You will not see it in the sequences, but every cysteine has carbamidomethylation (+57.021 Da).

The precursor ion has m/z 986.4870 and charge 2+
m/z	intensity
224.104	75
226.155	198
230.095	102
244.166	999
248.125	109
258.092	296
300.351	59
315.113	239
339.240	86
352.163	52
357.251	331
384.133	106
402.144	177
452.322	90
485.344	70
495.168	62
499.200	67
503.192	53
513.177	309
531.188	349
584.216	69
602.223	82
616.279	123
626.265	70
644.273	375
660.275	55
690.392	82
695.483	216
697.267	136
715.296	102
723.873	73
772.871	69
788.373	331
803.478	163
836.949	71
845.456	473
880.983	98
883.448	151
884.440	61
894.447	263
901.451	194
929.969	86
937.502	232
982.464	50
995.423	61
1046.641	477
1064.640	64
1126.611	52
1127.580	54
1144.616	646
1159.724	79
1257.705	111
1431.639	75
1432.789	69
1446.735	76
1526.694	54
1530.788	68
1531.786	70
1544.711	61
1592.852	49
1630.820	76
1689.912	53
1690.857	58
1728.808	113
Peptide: (ac)-AAPCGSELPANS(ph)PLKIPK (firm)
Modifications: acetylation on the N-terminus and phosphorylation on S12
Molecular formula: C83H139N22O29PS
Monoisotopic mass: 1970.9537 Da
Error: +2.9 ppm
Share of listed intensity explained: 70%
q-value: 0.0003
Organism: Homo sapiens
Ions assigned:
224.104	75	unassigned
226.155	198	y2-H2O
230.095	102	int. PC-CO
244.166	999	y2
248.125	109	unassigned
258.092	296	int. PC
300.351	59	unassigned
315.113	239	int. PCG
339.240	86	y3-H2O
352.163	52	unassigned
357.251	331	y3
384.133	106	unassigned
402.144	177	int. PCGS
452.322	90	int. PLKI
485.344	70	y4
495.168	62	unassigned
499.200	67	b5
503.192	53	unassigned
513.177	309	unassigned
531.188	349	int. PCGSE
584.216	69	unassigned
602.223	82	unassigned
616.279	123	unassigned
626.265	70	unassigned
644.273	375	int. PCGSEL
660.275	55	int. PANS(ph)PL
690.392	82	unassigned
695.483	216	y6
697.267	136	b7-H2O
715.296	102	unassigned
723.873	73	unassigned
772.871	69	unassigned
788.373	331	unassigned
803.478	163	unassigned
836.949	71	unassigned
845.456	473	y7-NH3
880.983	98	y17-H3PO4++
883.448	151	unassigned
884.440	61	unassigned
894.447	263	y16++
901.451	194	unassigned
929.969	86	y17++
937.502	232	precursor-H3PO4++
982.464	50	unassigned
995.423	61	unassigned
1046.641	477	y10-H3PO4
1064.640	64	unassigned
1126.611	52	y10-H2O
1127.580	54	y10-NH3
1144.616	646	y10
1159.724	79	y11-H3PO4
1257.705	111	y11
1431.639	75	unassigned
1432.789	69	unassigned
1446.735	76	unassigned
1526.694	54	unassigned
1530.788	68	y14
1531.786	70	y14 isotope
1544.711	61	unassigned
1592.852	49	y15-H3PO4
1630.820	76	b16-H3PO4
1689.912	53	y16-H3PO4
1690.857	58	y15
1728.808	113	b16

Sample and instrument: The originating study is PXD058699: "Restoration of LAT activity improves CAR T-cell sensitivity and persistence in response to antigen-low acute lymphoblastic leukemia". The sample derives from Homo sapiens. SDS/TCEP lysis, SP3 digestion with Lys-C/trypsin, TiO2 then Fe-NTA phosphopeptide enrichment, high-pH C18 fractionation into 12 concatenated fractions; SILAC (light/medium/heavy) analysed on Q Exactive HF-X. Experimental condition: strain: Jurkat (CD22BBz CAR clone) co-incubated with NALM6; material: cells; time: 15 min co-incubation; extract: phosphopeptides (TiO2 and Fe-NTA enrichment); fraction: high pH fraction 11. For digestion, trypsin was used. Peptides were fragmented with HCD and the spectra were recorded on Q Exactive HF-X.